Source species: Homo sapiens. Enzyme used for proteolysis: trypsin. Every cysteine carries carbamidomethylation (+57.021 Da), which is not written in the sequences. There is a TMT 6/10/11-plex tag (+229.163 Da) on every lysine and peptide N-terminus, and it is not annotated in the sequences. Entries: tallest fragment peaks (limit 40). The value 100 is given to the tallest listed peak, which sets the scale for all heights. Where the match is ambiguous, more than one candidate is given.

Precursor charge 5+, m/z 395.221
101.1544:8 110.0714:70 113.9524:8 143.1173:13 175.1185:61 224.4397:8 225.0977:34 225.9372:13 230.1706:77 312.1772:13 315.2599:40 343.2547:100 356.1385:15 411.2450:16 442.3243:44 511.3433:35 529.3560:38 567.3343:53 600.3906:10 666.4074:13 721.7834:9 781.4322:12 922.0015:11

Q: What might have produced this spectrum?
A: LVSAVSHMHDVGVVHR, probability 0.99

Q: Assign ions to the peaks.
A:
- 110.07: immonium H
- 175.12: y1
- 225.10: SH internal
- 230.17: cleaved tag
- 312.18: y2
- 315.26: a1
- 343.25: b1
- 356.14: SHM internal
- 411.25: y3
- 442.32: b2
- 511.34: b3-H2O
- 529.36: b3
- 567.33: y5
- 600.39: b4
- 666.41: y6
- 781.43: y7

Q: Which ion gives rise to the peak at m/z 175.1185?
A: You are looking at y1 at m/z 175.1185, which corresponds to the last residue (R), charge 1+.